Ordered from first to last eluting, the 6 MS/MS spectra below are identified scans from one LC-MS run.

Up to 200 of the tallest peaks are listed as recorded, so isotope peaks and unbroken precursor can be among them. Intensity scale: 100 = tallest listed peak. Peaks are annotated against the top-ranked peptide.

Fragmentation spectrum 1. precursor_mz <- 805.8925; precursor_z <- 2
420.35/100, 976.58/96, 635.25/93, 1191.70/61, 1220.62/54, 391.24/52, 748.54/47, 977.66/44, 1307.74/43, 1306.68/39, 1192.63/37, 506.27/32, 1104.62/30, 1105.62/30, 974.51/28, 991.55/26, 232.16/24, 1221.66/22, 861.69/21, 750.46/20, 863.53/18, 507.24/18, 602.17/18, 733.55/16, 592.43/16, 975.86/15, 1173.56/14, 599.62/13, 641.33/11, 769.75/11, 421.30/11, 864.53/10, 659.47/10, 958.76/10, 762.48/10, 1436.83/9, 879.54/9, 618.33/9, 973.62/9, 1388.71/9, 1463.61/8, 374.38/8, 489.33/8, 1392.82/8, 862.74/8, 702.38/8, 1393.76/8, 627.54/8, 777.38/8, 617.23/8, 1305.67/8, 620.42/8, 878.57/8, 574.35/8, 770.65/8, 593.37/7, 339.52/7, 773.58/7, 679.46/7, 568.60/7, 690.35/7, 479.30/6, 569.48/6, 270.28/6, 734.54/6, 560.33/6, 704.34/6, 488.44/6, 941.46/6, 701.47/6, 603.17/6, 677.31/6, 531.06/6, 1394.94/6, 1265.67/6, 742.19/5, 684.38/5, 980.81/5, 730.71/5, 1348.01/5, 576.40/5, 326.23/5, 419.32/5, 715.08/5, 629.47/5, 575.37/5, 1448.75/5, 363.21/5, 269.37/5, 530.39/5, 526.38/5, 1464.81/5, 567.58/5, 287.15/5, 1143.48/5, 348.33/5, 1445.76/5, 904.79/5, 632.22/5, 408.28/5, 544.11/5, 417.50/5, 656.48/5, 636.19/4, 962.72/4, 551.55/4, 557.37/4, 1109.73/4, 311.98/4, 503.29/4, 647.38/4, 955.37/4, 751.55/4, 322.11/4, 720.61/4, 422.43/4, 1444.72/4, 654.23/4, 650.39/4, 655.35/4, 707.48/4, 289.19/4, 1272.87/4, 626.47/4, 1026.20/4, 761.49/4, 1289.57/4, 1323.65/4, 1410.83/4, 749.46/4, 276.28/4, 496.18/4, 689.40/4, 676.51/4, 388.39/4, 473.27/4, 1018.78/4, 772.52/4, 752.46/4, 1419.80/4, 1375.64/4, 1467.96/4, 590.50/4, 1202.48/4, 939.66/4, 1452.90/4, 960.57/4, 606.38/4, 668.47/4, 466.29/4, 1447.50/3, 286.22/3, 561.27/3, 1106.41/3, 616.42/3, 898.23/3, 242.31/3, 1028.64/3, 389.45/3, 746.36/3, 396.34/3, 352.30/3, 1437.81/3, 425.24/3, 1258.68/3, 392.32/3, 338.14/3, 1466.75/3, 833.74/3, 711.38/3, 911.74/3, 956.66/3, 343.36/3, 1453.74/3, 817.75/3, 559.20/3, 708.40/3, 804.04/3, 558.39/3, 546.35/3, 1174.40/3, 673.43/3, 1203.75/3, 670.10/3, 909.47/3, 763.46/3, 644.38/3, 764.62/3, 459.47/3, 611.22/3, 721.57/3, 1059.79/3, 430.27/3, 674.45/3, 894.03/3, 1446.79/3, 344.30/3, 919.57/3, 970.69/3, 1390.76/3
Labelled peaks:
m/z 391.24: y3 +SER
m/z 506.27: y4 +D
m/z 635.25: y5 +E
m/z 750.46: y6 +D
m/z 863.53: y7 +L
m/z 991.55: y8 +Q
m/z 1104.62: y9 +I
m/z 1191.70: y10 +S
m/z 420.35: b1 +[iTRAQ8plex]-D
m/z 620.42: b3 +SI
m/z 748.54: b4 +Q
m/z 861.69: b5 +L
m/z 976.58: b6 +D
m/z 1220.62: b8 +ED
m/z 1307.74: b9 +S
m/z 1436.83: b10 +E
m/z 286.22: y2-H2O
m/z 618.33: y5-NH3
m/z 973.62: y8-H2O
m/z 974.51: y8-NH3
m/z 1173.56: y10-H2O
m/z 592.43: a3
m/z 489.33: b2-H2O or y4-NH3
m/z 421.30: b1 13C
m/z 636.19: y5 13C
m/z 749.46: b4 13C
m/z 751.55: y6 13C
m/z 862.74: b5 13C
m/z 864.53: y7 13C
m/z 977.66: b6 13C
m/z 1174.40: y10-H2O 13C
m/z 1192.63: y10 13C
m/z 1221.66: b8 13C
m/z 1437.81: b10 13C
Rank 1: [iTRAQ8plex]-DSIQLDEDSER (firm)
Mods: an iTRAQ 8-plex tag on the N-terminus; Molecular formula: C58[13C]7H107N18[15N]O28; Theoretical neutral mass: 1609.7738 Da

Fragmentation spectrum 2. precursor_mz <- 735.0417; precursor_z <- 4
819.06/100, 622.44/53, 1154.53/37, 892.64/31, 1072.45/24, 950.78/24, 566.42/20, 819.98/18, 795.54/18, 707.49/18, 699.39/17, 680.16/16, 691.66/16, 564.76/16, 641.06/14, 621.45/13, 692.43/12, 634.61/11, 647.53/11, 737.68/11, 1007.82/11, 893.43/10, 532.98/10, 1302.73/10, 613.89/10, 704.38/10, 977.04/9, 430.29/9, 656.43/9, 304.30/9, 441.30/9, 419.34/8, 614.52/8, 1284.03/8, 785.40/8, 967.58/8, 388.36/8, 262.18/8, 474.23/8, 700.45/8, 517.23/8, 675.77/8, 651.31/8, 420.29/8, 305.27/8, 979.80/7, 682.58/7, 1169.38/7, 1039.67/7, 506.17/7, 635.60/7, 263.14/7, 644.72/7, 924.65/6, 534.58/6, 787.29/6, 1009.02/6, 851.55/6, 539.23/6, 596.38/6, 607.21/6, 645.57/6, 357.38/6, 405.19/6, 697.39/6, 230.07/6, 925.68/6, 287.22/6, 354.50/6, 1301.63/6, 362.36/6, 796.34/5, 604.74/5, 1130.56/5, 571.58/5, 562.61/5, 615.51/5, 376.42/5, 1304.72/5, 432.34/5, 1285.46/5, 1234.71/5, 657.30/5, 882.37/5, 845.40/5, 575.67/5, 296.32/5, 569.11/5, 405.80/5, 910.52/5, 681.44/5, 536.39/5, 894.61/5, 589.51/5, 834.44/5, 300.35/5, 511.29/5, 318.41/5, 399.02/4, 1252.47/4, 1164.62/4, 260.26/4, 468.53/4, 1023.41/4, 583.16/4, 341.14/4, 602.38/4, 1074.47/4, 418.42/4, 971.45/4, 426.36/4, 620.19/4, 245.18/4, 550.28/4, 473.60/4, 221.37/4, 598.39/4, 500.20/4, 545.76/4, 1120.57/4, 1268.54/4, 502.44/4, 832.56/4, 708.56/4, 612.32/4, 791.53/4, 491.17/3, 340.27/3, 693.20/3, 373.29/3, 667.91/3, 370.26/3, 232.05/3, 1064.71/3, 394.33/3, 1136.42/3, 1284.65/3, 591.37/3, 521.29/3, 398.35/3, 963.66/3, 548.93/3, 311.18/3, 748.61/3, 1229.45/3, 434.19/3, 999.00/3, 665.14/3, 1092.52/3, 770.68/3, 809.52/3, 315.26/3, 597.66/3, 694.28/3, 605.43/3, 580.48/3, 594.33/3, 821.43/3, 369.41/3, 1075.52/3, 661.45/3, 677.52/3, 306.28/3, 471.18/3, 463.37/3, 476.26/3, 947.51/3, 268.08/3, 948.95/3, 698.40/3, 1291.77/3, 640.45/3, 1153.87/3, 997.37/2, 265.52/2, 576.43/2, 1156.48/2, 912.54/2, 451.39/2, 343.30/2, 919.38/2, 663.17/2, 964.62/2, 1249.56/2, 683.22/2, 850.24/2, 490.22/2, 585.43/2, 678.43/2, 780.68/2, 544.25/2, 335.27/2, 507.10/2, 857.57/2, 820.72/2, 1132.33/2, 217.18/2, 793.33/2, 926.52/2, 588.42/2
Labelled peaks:
m/z 809.52: y8
m/z 564.76: y11(2+) +M[Oxidation]GD
m/z 622.44: y12(2+) +D
m/z 680.16: y13(2+) +D
m/z 737.68: y14(2+) +D
m/z 819.06: y15(2+) +Y
m/z 892.64: y16(2+) +F
m/z 362.36: b1 +[iTRAQ8plex]-G
m/z 419.34: b2 +G
m/z 566.42: b3 +M[Oxidation]
m/z 795.54: b5 +ND
m/z 1154.53: b8 +EDD
m/z 1301.63: b9 +F
m/z 621.45: y5-NH3
m/z 1007.82: y18(2+) or b15(2+)
m/z 796.34: b5 13C
Rank 1: [iTRAQ8plex]-GGM[Oxidation]NDEDDFYDDDM[Oxidation]GDGGGGSYRR (firm)
Mods: an iTRAQ 8-plex tag on the N-terminus, oxidation on M3 and oxidation on M14; Molecular formula: C110[13C]7H169N34[15N]O50S2; Theoretical neutral mass: 2936.1404 Da

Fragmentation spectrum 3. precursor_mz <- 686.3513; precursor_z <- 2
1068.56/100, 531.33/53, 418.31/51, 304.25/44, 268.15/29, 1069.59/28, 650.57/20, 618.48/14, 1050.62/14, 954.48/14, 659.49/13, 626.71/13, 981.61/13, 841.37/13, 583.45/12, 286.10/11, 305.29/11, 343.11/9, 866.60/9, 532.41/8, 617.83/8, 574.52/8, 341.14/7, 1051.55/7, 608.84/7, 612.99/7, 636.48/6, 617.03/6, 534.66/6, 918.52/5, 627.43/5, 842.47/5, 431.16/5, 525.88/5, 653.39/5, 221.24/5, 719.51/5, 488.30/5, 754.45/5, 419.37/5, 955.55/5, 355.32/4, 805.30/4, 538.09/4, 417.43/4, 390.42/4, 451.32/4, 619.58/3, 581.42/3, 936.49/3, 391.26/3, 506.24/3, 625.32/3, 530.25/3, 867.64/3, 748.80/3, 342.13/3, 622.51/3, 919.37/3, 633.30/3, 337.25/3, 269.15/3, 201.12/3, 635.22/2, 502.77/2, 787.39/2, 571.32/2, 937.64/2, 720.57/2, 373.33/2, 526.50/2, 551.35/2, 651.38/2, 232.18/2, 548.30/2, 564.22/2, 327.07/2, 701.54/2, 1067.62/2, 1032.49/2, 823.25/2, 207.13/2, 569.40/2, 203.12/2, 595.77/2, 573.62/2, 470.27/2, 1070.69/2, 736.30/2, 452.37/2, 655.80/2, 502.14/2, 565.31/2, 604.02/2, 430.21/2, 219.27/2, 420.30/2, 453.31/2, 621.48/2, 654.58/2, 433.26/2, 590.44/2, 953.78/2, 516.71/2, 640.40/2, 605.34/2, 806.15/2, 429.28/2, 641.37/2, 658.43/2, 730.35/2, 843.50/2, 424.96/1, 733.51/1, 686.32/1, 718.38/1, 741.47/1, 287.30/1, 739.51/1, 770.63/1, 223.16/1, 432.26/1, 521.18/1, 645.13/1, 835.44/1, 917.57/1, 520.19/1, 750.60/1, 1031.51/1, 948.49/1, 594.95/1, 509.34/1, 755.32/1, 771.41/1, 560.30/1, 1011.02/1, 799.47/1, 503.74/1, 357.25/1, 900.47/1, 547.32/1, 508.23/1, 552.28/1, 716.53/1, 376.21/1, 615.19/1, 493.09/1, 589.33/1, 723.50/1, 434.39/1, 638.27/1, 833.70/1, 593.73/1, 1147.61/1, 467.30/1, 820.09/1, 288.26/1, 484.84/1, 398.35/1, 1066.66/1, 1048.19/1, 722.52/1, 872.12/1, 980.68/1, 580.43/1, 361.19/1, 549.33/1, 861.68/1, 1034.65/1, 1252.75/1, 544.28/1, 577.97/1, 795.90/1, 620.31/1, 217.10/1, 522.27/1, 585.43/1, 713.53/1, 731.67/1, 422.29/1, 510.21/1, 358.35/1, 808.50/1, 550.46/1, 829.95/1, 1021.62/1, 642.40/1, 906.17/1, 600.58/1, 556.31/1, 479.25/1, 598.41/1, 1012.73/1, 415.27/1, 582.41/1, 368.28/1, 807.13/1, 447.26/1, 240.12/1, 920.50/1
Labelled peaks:
m/z 304.25: y3 +PST
m/z 391.26: y4 +S
m/z 506.24: y5 +D
m/z 653.39: y6 +M[Oxidation]
m/z 754.45: y7 +T
m/z 841.37: y8 +S
m/z 954.48: y9 +L
m/z 418.31: b1 +[iTRAQ8plex]-I
m/z 531.33: b2 +L
m/z 618.48: b3 +S
m/z 719.51: b4 +T
m/z 866.60: b5 +M[Oxidation]
m/z 981.61: b6 +D
m/z 1068.56: b7 +S
m/z 373.33: y4-H2O
m/z 488.30: y5-H2O
m/z 635.22: y6-H2O
m/z 936.49: y9-H2O
m/z 701.54: b4-H2O
m/z 1050.62: b7-H2O
m/z 390.42: a1
m/z 419.37: b1 13C
m/z 532.41: b2 13C
m/z 619.58: b3 13C
m/z 654.58: y6 13C
m/z 720.57: b4 13C
m/z 755.32: y7 13C
m/z 842.47: y8 13C
m/z 867.64: b5 13C
m/z 937.64: y9-H2O 13C
m/z 955.55: y9 13C
m/z 1051.55: b7-H2O 13C
m/z 1069.59: b7 13C
Rank 1: [iTRAQ8plex]-ILSTM[Oxidation]DSPST (firm)
Mods: an iTRAQ 8-plex tag on the N-terminus and oxidation on M5; Molecular formula: C50[13C]7H98N13[15N]O22S; Theoretical neutral mass: 1370.6906 Da

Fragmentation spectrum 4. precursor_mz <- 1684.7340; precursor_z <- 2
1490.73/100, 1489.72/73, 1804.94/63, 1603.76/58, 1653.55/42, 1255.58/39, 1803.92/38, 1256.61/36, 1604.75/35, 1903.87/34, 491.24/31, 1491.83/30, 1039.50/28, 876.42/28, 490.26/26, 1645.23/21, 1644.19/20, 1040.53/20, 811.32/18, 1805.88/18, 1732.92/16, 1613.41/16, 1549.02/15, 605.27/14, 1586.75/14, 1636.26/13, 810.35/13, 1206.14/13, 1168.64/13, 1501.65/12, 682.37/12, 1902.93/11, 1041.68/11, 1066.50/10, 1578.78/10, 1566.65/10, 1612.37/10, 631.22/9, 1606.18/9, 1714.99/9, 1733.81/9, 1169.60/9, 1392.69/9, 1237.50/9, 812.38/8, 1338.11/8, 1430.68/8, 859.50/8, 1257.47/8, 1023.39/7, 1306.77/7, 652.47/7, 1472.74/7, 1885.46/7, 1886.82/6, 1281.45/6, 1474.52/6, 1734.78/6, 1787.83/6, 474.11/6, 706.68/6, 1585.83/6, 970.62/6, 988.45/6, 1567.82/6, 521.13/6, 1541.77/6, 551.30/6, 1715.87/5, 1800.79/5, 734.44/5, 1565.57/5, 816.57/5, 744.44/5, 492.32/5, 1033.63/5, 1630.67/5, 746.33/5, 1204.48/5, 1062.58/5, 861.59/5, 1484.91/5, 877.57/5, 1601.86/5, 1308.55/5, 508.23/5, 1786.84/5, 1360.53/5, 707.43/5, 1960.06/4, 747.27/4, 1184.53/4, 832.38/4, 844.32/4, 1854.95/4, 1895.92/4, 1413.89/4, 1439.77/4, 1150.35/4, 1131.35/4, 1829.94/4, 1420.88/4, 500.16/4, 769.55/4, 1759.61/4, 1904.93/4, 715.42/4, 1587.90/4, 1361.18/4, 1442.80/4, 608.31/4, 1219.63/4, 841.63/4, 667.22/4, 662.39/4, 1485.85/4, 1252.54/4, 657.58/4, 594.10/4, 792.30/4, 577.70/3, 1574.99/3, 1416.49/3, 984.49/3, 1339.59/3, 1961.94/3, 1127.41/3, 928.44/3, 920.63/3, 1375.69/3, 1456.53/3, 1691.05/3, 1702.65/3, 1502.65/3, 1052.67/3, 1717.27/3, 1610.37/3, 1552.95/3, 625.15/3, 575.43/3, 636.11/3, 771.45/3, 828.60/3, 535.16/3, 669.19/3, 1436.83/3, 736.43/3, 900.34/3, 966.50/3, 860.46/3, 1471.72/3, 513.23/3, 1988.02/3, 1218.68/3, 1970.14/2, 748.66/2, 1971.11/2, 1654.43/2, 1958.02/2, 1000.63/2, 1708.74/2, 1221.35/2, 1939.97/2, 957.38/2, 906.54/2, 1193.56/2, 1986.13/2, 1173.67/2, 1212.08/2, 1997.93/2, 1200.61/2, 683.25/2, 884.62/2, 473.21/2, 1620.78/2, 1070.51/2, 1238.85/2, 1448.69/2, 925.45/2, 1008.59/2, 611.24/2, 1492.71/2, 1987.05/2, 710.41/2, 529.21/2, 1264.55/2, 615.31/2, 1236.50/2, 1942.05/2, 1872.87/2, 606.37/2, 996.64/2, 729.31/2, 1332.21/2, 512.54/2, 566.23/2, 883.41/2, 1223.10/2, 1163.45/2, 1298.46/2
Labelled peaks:
m/z 490.26: y4
m/z 605.27: y5 +D
m/z 876.42: y8 +GLT
m/z 1039.50: y9 +Y
m/z 1168.64: y10 +E
m/z 1255.58: y11 +S
m/z 1392.69: y12 +H
m/z 1489.72: y13 +P
m/z 1603.76: y14 +N
m/z 1732.92: y15 +E
m/z 1803.92: y16 +A
m/z 1902.93: y17 +V
m/z 1066.50: y19(2+) +TQ
m/z 535.16: b4
m/z 810.35: b6 +QM[Oxidation]
m/z 1237.50: b10
m/z 1565.57: b13 +TQV
m/z 473.21: y4-NH3
m/z 1471.72: y13-H2O
m/z 1586.75: y14-NH3
m/z 792.30: b6-H2O
m/z 606.37: y5 13C
m/z 877.57: y8 13C
m/z 1040.53: y9 13C
m/z 1169.60: y10 13C
m/z 1256.61: y11 13C
m/z 1587.90: y14-NH3 13C
m/z 1604.75: y14 13C
m/z 1733.81: y15 13C
Rank 1: [Acetyl]-M[Oxidation]ESEQM[Oxidation]LEGQTQVAENPHSEYGLTDSVER (firm)
Mods: acetylation on the N-terminus, oxidation on M1 and oxidation on M6; Molecular formula: C137H214N38O57S2; Theoretical neutral mass: 3367.4456 Da

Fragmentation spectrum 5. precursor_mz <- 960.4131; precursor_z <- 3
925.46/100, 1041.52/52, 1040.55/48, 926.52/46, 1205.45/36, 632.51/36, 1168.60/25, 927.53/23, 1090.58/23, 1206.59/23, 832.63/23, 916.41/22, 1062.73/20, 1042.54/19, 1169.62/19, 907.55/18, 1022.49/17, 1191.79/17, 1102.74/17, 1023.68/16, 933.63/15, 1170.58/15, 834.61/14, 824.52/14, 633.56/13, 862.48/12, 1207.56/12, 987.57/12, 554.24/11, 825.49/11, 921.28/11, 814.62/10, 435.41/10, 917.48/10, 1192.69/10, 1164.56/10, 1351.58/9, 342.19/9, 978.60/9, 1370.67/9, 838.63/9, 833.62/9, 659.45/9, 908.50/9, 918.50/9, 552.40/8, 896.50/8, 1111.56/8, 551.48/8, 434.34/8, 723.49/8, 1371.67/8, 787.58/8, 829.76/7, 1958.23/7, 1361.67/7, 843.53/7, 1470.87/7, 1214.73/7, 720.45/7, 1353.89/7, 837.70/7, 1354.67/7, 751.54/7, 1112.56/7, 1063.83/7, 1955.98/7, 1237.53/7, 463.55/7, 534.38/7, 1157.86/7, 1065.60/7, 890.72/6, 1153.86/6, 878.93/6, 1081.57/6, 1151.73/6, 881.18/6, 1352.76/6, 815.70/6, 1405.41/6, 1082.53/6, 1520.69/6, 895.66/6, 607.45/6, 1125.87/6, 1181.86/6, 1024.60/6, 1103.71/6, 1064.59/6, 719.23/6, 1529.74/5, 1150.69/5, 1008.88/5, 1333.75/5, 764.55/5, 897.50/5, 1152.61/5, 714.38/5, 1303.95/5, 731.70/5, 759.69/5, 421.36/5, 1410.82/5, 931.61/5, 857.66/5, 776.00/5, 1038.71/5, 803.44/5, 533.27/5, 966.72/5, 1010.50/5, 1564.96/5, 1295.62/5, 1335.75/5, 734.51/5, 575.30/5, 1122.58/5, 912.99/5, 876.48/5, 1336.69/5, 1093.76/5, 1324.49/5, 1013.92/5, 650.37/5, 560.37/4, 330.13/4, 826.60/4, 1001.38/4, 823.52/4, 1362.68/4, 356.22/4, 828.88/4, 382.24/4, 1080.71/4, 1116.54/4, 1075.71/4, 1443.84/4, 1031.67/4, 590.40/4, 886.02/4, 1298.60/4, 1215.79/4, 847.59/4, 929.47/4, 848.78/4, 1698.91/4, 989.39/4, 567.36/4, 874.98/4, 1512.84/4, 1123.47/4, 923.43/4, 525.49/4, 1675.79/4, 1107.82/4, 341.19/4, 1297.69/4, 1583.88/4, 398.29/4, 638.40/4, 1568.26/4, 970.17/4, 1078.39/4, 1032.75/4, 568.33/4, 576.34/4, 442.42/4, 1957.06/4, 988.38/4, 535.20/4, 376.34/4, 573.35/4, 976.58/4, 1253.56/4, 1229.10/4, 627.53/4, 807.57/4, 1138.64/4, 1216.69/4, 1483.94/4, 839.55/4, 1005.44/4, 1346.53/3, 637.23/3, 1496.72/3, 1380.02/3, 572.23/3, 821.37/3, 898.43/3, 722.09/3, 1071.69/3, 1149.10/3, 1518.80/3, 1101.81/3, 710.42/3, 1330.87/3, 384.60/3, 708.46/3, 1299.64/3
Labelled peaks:
m/z 554.24: y4
m/z 714.38: y5 +C[Carbamidomethyl]
m/z 925.46: y7 +PN
m/z 1040.55: y8 +D
m/z 1111.56: y9 +A
m/z 1168.60: y10 +G
m/z 1297.69: y11 +E
m/z 434.34: b1 +[iTRAQ8plex]-E
m/z 632.51: b3 +VV
m/z 832.63: b5 +SL
m/z 933.63: b6 +T
m/z 1062.73: b7 +E
m/z 1191.79: b8 +E
m/z 907.55: y7-H2O
m/z 1022.49: y8-H2O
m/z 814.62: b5-H2O
m/z 1333.75: b9-H2O
m/z 633.56: b3 13C
m/z 815.70: b5-H2O 13C
m/z 833.62: b5 13C
m/z 926.52: y7 13C
m/z 1063.83: b7 13C
m/z 1112.56: y9 13C
m/z 1169.62: y10 13C
m/z 1192.69: b8 13C
Rank 1: [iTRAQ8plex]-EVVSLTEEC[Carbamidomethyl]C[Carbamidomethyl]AEGADPNC[Carbamidomethyl]YDTR (good)
Mods: an iTRAQ 8-plex tag on the N-terminus, carbamidomethylation on C9, carbamidomethylation on C10 and carbamidomethylation on C18; Molecular formula: C109[13C]7H183N32[15N]O46S3; Theoretical neutral mass: 2878.2362 Da

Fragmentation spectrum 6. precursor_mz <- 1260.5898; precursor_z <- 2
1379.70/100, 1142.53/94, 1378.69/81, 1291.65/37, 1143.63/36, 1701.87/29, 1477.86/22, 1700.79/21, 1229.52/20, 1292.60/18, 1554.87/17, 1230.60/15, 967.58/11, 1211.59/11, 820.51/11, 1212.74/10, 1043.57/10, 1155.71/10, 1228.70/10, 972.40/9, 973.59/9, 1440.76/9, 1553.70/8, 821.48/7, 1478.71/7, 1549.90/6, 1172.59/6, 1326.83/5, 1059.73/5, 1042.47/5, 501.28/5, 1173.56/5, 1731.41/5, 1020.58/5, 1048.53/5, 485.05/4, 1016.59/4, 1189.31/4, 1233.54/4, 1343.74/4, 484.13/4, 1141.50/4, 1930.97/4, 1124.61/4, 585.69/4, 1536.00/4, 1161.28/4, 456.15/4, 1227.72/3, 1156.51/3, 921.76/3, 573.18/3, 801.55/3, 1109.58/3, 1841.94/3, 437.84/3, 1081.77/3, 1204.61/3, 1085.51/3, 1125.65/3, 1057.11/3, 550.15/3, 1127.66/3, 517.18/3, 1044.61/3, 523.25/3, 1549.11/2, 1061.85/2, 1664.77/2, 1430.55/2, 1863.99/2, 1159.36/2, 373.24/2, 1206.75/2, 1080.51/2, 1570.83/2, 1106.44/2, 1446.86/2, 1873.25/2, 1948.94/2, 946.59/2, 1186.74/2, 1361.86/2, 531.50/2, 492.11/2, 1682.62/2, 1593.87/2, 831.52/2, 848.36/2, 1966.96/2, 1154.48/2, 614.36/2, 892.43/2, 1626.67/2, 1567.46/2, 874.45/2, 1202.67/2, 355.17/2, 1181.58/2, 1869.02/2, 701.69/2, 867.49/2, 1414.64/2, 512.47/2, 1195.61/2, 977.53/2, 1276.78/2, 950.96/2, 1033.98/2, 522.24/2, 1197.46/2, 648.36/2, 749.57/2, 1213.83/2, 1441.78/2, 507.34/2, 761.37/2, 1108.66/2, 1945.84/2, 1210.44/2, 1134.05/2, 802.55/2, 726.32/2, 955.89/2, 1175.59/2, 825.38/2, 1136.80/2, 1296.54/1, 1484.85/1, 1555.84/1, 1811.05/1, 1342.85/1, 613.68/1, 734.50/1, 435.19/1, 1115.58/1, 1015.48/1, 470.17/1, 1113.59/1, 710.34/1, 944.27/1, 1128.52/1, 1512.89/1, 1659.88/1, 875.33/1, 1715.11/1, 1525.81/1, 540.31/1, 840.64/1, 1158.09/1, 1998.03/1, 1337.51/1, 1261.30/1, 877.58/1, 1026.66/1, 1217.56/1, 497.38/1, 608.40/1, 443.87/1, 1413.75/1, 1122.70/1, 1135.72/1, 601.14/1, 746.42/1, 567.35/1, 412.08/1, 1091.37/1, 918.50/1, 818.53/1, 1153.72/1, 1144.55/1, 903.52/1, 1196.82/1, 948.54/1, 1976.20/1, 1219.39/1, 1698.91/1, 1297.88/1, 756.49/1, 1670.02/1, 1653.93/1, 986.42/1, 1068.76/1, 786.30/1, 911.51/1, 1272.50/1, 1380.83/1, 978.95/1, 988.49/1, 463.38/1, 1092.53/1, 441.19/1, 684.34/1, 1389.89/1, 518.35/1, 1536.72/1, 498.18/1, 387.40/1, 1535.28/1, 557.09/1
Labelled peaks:
m/z 820.51: y7
m/z 967.58: y8 +M[Oxidation]
m/z 1080.51: y9 +L
m/z 1291.65: y11 +PN
m/z 1378.69: y12 +S
m/z 1477.86: y13 +V
m/z 972.40: b6
m/z 1043.57: b7 +A
m/z 1142.53: b8 +V
m/z 1229.52: b9 +S
m/z 1326.83: b10 +P
m/z 1440.76: b11 +N
m/z 1553.70: b12 +L
m/z 1700.79: b13 +M[Oxidation]
m/z 1124.61: b8-H2O
m/z 1211.59: b9-H2O
m/z 821.48: y7 13C
m/z 1044.61: b7 13C
m/z 1125.65: b8-H2O 13C
m/z 1143.63: b8 13C
m/z 1212.74: b9-H2O 13C
m/z 1230.60: b9 13C
m/z 1292.60: y11 13C
m/z 1441.78: b11 13C
m/z 1478.71: y13 13C
Rank 1: [iTRAQ8plex]-STGC[Carbamidomethyl]DFAVSPNLM[Oxidation]PM[Oxidation]QQIST (good)
Mods: an iTRAQ 8-plex tag on the N-terminus, carbamidomethylation on C4, oxidation on M13 and oxidation on M15; Molecular formula: C98[13C]7H170N27[15N]O37S3; Theoretical neutral mass: 2519.1649 Da

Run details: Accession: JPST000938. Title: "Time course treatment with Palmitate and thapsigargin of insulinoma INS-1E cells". The biological source of the sample is Rattus rattus. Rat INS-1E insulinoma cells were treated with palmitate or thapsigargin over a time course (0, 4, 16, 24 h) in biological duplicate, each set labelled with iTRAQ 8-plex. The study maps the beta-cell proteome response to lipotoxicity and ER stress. The sample: material: INS-1E insulinoma cells; strain: INS-1E. The digest was prepared with trypsin. Recorded with CID fragmentation (instrument: LTQ Orbitrap Velos). Low-resolution MS/MS; allow 0.5 m/z on fragment masses.